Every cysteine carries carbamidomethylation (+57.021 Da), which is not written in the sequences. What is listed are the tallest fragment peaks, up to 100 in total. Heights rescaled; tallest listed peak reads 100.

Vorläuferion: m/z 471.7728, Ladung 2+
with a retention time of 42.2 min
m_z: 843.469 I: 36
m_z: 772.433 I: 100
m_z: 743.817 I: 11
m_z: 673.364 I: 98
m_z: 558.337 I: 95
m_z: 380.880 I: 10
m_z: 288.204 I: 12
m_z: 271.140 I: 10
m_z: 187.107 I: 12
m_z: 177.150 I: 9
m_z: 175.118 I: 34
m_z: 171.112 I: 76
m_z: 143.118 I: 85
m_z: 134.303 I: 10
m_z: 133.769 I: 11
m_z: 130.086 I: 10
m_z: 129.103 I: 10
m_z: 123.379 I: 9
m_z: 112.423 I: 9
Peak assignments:
175.12  y1 +R
288.20  y2 +I
558.34  y5 +GNV
673.36  y6 +D
772.43  y7 +V
843.47  y8 +A
171.11  b2 +VA
143.12  a2
271.14  internal GNV
Putative peptide: VAVDGNVIR
Estimated probability: 99%
Modifications: none | Calculated mass: 941.5294 Da | Precursor error: +1.7 ppm | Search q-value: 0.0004 | Protein's organism: Homo sapiens

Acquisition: Organism of origin: Homo sapiens. The digest was prepared with trypsin. Spectra were recorded on Orbitrap Fusion Lumos using HCD fragmentation.